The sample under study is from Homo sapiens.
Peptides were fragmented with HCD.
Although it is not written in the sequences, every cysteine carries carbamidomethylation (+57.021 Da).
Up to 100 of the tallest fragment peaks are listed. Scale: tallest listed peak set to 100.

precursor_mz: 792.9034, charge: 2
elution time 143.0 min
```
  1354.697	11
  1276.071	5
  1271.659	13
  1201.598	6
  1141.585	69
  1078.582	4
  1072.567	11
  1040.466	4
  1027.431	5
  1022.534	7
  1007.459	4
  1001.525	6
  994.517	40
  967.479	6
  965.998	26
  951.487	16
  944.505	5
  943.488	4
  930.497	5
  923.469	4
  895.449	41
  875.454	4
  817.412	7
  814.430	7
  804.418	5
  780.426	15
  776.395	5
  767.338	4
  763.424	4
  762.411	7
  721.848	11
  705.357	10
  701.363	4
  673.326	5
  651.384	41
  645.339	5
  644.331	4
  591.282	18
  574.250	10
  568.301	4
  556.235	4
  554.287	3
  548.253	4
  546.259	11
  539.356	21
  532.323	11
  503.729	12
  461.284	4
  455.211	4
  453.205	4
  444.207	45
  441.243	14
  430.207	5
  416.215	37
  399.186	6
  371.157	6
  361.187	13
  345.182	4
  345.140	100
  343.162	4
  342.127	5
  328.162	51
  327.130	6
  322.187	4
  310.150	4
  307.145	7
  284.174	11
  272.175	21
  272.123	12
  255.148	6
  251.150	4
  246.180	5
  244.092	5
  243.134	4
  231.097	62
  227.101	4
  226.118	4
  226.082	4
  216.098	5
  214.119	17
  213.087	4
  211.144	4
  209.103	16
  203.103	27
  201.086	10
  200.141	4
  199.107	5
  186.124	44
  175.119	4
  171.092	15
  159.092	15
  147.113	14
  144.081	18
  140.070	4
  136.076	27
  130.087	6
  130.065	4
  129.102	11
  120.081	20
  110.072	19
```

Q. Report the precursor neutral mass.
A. From (m/z − 1.00728) × 2 we get 1583.792 Da.

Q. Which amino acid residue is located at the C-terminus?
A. Threonine, T.

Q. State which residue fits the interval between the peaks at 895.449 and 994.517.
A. Subtraction gives 99.068, which matches the residue mass of valine (V) (99.068).

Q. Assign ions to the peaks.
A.
| m/z | ion |
|---|---|
| 328.162 | y3 +HAT |
| 441.243 | y4 +I |
| 651.384 | y6 +PL |
| 780.426 | y7 +E |
| 895.449 | y8 +D |
| 994.517 | y9 +V |
| 1141.585 | y10 +F |
| 1354.697 | y12 +NV |
| 231.097 | b2 +TE |
| 345.140 | b3 +N |
| 444.207 | b4 +V |
| 591.282 | b5 +F |
| 310.150 | y3-H2O |
| 762.411 | y7-H2O |
| 213.087 | b2-H2O |
| 327.130 | b3-H2O |
| 574.250 | b5-NH3 |
| 203.103 | a2 |
| 416.215 | a4 |
| 186.124 | internal NV-CO |
| 199.107 | internal EP-CO |
| 209.103 | internal HA |
| 211.144 | internal PL |
| 214.119 | internal NV |
| 216.098 | internal EN-CO |
| 226.082 | internal EN-H2O |
| 227.101 | internal EP |
| 244.092 | internal EN |
| 251.150 | internal IH |
| 322.187 | internal IHA |
| 342.127 | internal DEP |
| 343.162 | internal ENV |
| 361.187 | internal NVF |
| 455.211 | internal DEPL |
| 461.284 | internal PLIH |
| 532.323 | internal PLIHA |
| 110.072 | imm H |
| 120.081 | imm F |

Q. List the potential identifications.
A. TENVFVDEPLIHAT
Match confidence: very high, 99%
Close rivals: none close

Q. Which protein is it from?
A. Kinectin (KTN1, Q86UP2), residues 218 to 231.

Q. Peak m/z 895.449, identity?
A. The peak at m/z 895.449 is the ion y8, which here means the last 8 residues (DEPLIHAT), charge 1+.

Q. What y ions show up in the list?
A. y3, y4, y6, y7, y8, y9, y10 and y12.